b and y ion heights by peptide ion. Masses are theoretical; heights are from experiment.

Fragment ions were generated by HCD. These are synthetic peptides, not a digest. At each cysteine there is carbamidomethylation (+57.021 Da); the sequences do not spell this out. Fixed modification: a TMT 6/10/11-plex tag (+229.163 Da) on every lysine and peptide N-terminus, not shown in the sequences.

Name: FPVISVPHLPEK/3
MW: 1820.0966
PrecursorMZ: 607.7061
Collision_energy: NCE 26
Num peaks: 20
301.6892 2 y3++
358.2312 3 y4++
376.2757 5 y1
377.2386 4 b1
475.2870 37 y6++
505.3183 1 y2
524.8213 1 y7++
553.8316 62 b8++
568.3373 1 y8++
573.3598 2 b3
602.3711 100 y3
610.3737 56 b9++
686.4438 2 b4
715.4551 13 y4
722.9399 4 y11++
773.4759 7 b5
852.5141 4 y5
872.5443 30 b6
949.5668 7 y6
1106.6560 2 b8

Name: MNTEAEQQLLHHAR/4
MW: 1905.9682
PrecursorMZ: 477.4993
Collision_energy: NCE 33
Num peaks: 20
175.1190 33 y1
246.1561 23 y2
260.6406 17 y4++
317.1826 8 y5++
361.2107 67 b1
373.7246 8 y6++
383.2150 73 y3
437.7539 8 y7++
475.2536 94 b2
501.7832 19 y8++
520.2739 100 y4
566.3045 28 y9++
576.3013 91 b3
601.8231 63 y10++
633.3580 68 y5
666.3444 11 y11++
705.3439 46 b4
746.4420 34 y6
776.3810 10 b5
874.5006 26 y7

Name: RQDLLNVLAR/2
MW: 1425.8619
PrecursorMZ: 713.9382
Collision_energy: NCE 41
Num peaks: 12
175.1190 86 y1
246.1561 8 y2
386.2713 10 b1
485.2876 100 b6++
534.8218 19 b7++
591.3638 17 b8++
626.8824 17 b9++
629.3568 23 b3
798.5196 45 y7
969.5679 26 b6
1041.6051 22 y9
1181.7203 6 b8

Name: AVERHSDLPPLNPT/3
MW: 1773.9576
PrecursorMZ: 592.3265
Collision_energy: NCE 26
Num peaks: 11
217.1183 81 y2
331.1612 7 y3
512.7723 10 b7++
569.3143 24 b8++
617.8407 10 b9++
638.3508 2 y6
666.3671 5 b10++
722.9091 32 b11++
779.9306 100 b12++
1024.5374 2 b7
1137.6213 2 b8

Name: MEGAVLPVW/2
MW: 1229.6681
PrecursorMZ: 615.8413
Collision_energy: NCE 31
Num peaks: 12
205.0972 13 y1
304.1656 4 y2
361.2107 2 b1
401.2183 18 y3
490.2533 4 b2
514.3024 3 y4
547.2748 3 b3
618.3119 27 b4
717.3802 87 b5
830.4644 100 b6
927.5171 4 b7
1026.5856 13 b8

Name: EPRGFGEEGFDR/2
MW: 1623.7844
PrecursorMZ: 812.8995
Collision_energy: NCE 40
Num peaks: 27
175.1190 100 y1
290.1459 5 y2
359.2128 48 b1
437.2143 2 y3
456.2656 2 b2
494.2358 33 y4
501.7639 5 b7++
566.2852 5 b8++
585.2703 2 y10++
594.7960 4 b9++
612.3667 5 b3
623.2784 15 y5
633.7968 57 y11++
668.3302 3 b10++
669.3881 1 b4
725.8436 17 b11++
752.3210 2 y6
809.3424 8 y7
816.4565 1 b5
873.4780 3 b6
956.4108 6 y8
1002.5206 9 b7
1013.4323 29 y9
1131.5632 7 b8
1188.5847 5 b9
1335.6531 3 b10
1450.6801 17 b11

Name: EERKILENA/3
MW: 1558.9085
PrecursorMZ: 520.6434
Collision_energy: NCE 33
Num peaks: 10
204.0979 20 y2
322.6819 13 b3++
359.2128 42 b1
488.2554 14 b2
501.3109 13 b4++
536.8375 29 y7++
601.3588 100 y8++
614.3949 6 b6++
678.9162 19 b7++
735.9377 7 b8++

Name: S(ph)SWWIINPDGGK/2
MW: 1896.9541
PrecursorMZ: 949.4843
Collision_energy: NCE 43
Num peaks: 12
376.2757 26 y1
397.1686 20 b1
433.2972 14 y2
484.2006 4 b2
490.3187 100 y3
605.3456 11 y4
670.2799 5 b3
702.3984 61 y5
816.4413 18 y6
856.3592 6 b4
929.5254 7 y7
1042.6094 3 y8